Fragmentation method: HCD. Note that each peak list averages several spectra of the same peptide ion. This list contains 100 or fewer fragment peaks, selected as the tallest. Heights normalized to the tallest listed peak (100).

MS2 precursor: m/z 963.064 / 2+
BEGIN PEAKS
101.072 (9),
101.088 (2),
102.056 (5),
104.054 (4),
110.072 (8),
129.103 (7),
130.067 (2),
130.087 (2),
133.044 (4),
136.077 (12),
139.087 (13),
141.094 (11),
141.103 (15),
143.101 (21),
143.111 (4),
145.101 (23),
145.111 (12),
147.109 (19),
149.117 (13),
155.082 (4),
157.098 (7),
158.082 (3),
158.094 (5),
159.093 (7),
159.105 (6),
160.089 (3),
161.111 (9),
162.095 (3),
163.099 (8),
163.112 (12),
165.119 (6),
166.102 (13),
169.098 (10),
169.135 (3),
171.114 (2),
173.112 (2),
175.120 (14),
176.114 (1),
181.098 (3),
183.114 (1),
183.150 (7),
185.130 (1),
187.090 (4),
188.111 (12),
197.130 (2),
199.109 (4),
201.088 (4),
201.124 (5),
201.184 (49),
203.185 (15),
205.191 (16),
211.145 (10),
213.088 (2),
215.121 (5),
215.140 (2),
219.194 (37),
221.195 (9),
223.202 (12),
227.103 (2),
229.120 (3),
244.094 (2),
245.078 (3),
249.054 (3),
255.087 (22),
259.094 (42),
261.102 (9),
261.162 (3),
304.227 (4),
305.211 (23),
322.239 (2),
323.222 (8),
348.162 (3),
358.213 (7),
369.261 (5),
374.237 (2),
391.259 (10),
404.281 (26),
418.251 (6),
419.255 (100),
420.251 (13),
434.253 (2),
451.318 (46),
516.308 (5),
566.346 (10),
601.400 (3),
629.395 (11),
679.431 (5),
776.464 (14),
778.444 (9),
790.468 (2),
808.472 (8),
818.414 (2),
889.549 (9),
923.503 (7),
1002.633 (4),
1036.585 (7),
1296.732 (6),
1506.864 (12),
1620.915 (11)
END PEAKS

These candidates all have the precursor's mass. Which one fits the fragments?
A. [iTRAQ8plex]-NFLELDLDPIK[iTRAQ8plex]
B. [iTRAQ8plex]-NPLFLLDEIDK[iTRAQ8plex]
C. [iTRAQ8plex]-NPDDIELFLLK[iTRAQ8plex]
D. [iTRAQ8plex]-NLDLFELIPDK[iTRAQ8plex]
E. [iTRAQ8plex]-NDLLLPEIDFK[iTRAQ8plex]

Best fit: B
Matching b and y ions: 9 for A, 14 for B, 4 for C, 7 for D and 3 for E.

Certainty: 99%
Identified fragments:
* 419.255 = b1
* 451.318 = y1
* 305.211 = tag ion
* 776.464 = b4
* 420.251 = b1 iso1
* 1506.864 = y10
* 629.395 = b3
* 391.259 = a1
* 566.346 = y2
* 889.549 = b5
* 808.472 = y4
* 1036.585 = y6
* 358.213 = PLF internal
* 923.503 = y5
* 1296.732 = y8
* 516.308 = b2
* 679.431 = y3
* 102.056 = E immonium
* 1002.633 = b6
* 601.400 = a3
* 790.468 = y4-H2O